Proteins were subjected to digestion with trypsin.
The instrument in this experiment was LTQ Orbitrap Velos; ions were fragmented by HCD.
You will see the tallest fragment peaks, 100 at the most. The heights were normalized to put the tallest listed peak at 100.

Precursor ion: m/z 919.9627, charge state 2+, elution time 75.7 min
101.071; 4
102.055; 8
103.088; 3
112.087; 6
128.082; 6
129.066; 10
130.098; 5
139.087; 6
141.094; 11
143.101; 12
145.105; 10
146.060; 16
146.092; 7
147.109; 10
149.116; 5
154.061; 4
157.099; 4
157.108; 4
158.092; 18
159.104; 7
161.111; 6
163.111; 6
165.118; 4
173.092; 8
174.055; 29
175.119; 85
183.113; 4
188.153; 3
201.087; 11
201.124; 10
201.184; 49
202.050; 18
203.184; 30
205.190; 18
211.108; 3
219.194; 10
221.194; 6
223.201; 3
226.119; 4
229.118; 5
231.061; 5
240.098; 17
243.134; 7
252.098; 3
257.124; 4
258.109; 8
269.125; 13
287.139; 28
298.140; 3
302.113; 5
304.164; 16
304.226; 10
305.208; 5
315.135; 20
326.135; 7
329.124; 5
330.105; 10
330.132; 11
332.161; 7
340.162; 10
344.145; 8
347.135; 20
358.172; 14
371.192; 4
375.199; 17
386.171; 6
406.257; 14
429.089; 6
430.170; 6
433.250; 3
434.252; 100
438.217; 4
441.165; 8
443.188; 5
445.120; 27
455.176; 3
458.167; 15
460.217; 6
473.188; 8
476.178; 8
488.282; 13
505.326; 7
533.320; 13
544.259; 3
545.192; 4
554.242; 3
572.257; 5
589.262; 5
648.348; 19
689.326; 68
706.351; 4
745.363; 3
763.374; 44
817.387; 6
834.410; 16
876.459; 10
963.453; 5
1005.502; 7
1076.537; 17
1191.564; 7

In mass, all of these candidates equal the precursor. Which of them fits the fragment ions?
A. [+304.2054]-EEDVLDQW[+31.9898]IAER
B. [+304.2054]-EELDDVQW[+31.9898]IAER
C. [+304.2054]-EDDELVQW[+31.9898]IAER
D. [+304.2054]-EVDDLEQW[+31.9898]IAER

The answer is [+304.2054]-EVDDLEQW[+31.9898]IAER, option D.

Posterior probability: 0.90
Identified fragments:
434.252 → b1
175.119 → y1
689.326 → y5-NH3
763.374 → b4
287.139 → y2-NH3
347.135 → QW[+31.9898] internal
648.348 → b3
158.092 → y1-NH3
375.199 → y3
240.098 → EQ-H2O internal
1076.537 → y8
834.410 → y6
304.164 → y2
458.167 → EQW[+31.9898]-H2O internal
358.172 → y3-NH3
406.257 → a1
533.320 → b2
488.282 → y4
201.087 → AE internal
330.132 → VDD internal
876.459 → b5
201.124 → DL-CO internal
102.055 → E immonium
258.109 → EQ internal
173.092 → AE-CO internal
476.178 → EQW[+31.9898] internal
473.188 → DDLE internal
344.145 → DDL internal
243.134 → LE internal
1191.564 → y9
332.161 → W[+31.9898]I internal
1005.502 → b6
505.326 → a2
817.387 → y6-NH3
460.217 → QW[+31.9898]I internal
112.087 → R-NH3 immonium
231.061 → DD internal
229.118 → DL internal
589.262 → LEQW[+31.9898] internal
963.453 → y7
305.208 → cleaved tag
706.351 → y5
157.108 → y1-H2O
101.071 → Q immonium
371.192 → LEQ internal
745.363 → b4-H2O